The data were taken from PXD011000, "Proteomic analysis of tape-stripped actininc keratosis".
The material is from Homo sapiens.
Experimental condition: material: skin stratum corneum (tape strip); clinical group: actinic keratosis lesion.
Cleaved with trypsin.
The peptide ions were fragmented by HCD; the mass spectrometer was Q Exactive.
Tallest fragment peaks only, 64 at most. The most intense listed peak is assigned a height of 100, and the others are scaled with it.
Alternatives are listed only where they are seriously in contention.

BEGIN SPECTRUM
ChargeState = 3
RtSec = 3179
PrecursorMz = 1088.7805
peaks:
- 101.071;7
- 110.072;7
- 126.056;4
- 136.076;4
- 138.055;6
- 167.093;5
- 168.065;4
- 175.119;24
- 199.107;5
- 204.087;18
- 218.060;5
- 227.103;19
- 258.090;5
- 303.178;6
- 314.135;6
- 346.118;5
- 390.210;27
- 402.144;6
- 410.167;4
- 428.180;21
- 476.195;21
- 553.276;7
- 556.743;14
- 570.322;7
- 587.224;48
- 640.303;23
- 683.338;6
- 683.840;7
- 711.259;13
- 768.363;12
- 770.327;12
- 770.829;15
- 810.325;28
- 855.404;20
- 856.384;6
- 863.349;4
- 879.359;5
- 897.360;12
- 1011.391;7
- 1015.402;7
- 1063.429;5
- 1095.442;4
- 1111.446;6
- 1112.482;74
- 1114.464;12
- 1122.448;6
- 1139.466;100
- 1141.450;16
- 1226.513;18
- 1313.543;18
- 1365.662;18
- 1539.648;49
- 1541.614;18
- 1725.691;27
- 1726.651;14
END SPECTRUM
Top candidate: (cam)-GGQGHGC(cam)VSGGQPSGC(cam)GQPESNPC(cam)SQSYSQR, uncertain; alternatively GGQGH(cam)GC(cam)VSGGQPSGC(cam)GQPESNPC(cam)SQSYSQR, outside chance
The fragments leave the site open.
Precursor neutral mass: 3263.320 Da
What each peak is (best match):
m/z 1139.466: b12
m/z 1112.482: y9
m/z 1539.648: y13
m/z 587.224: internal PSGC(cam)GQ
m/z 810.325: b8
m/z 1725.691: b18
m/z 390.210: y3
m/z 175.119: y1
m/z 640.303: y5
m/z 428.180: internal PESN
m/z 476.195: b5-H2O
m/z 855.404: y7
m/z 227.103: internal PE
m/z 1226.513: y10
m/z 1313.543: y11
m/z 770.829: y13^2+ iso1
m/z 556.743: y9^2+
m/z 711.259: b7
m/z 770.327: y13^2+
m/z 768.363: y6
m/z 897.360: b9
m/z 101.071: imm(Q)
m/z 553.276: y4
m/z 1011.391: b11
m/z 110.072: imm(H)
m/z 314.135: internal PES
m/z 303.178: y2
m/z 402.144: internal PSGC(cam)
m/z 1122.448: b12-NH3
m/z 199.107: internal PE-CO
m/z 218.060: internal GC(cam)
m/z 346.118: internal C(cam)GQ
m/z 1063.429: y19^2+
m/z 879.359: b9-H2O
m/z 258.090: internal PC(cam)
m/z 863.349: b18^2+
m/z 1095.442: y9-NH3
m/z 136.076: imm(Y)